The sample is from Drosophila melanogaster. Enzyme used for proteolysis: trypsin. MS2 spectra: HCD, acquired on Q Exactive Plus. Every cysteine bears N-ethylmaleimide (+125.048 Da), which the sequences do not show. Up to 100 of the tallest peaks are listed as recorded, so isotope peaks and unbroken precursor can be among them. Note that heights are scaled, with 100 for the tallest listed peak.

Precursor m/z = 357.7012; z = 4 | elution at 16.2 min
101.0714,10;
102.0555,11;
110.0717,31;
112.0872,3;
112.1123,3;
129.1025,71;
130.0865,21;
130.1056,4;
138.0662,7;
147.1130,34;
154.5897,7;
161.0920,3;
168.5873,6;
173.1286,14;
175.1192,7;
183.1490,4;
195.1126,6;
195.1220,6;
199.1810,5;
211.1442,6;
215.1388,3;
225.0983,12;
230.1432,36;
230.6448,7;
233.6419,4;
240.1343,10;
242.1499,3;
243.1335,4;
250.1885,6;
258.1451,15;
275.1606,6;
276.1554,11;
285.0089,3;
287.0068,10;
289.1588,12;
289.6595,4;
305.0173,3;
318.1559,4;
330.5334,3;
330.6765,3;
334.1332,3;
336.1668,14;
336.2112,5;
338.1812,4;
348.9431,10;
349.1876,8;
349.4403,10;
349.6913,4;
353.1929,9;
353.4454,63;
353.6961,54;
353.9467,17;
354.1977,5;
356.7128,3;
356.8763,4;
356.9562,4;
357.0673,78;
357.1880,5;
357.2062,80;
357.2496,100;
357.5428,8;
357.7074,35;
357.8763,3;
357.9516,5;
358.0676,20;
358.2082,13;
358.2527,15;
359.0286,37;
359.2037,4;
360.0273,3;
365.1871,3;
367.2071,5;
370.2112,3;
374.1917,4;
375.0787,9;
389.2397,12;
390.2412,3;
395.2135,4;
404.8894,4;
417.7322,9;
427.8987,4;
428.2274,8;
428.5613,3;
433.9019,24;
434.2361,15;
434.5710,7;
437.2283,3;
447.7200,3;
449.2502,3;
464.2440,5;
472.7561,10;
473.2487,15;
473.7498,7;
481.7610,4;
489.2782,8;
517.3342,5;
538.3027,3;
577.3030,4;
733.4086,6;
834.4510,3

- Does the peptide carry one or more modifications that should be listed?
  No.

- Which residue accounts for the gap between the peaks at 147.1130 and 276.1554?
  A difference of 129.0424 is observed; it matches glutamate (E), residue mass 129.0426.

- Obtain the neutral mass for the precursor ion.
  Multiplying (m/z − 1.00728) by 4 gives a neutral mass of 1426.776 Da.

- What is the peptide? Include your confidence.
  KSHIQTSEKIEK
Reliability: secure, 99%

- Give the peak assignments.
  147.11 (y1) | 276.16 (y2) | 389.24 (y3) | 195.12 (y3++) | 517.33 (y4) | 733.41 (y6) | 367.21 (y6++) | 834.45 (y7) | 417.73 (y7++) | 481.76 (y8++) | 538.30 (y9++) | 404.89 (y10+++) | 433.90 (y11+++) | 353.19 (b3) | 233.64 (b4++) | 427.90 (b11+++) | 129.10 (y1-H2O) | 130.09 (y1-NH3) | 258.15 (y2-H2O) | 472.76 (y8-H2O++) | 473.25 (y8-NH3++) | 336.17 (b3-NH3) | 168.59 (b3-NH3++) | 449.25 (b4-NH3) | 577.30 (b5-NH3) | 289.16 (b5-NH3++) | 447.72 (b8-NH3++) | 353.45 (precursor-NH3++++) | 215.14 (int IE-CO) | 225.10 (int SH) | 242.15 (int IQ) | 243.13 (int IE) | 338.18 (int SHI) | 101.07 (Q immonium) | 102.06 (E immonium) | 110.07 (H immonium) | 130.11 (y1-H2O isotope) | 289.66 (b5-NH3++ isotope) | 353.70 (precursor-NH3++++ isotope) | 353.95 (precursor-NH3++++ 2nd isotope) | 354.20 (precursor-NH3++++ 3rd isotope) | 390.24 (y3 isotope) | 434.24 (y11+++ isotope) | 434.57 (y11+++ 2nd isotope) | 473.75 (y8-NH3++ isotope)

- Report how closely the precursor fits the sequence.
  The mass error is -1.6 ppm, as the calculated m/z is 357.7018.

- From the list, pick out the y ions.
  y1, y2, y3, y4, y6, y7, y8, y9, y10 and y11.

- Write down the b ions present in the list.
  b3, b4 and b11.

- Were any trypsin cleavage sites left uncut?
  Yes: after K1 and K9 (2 in all).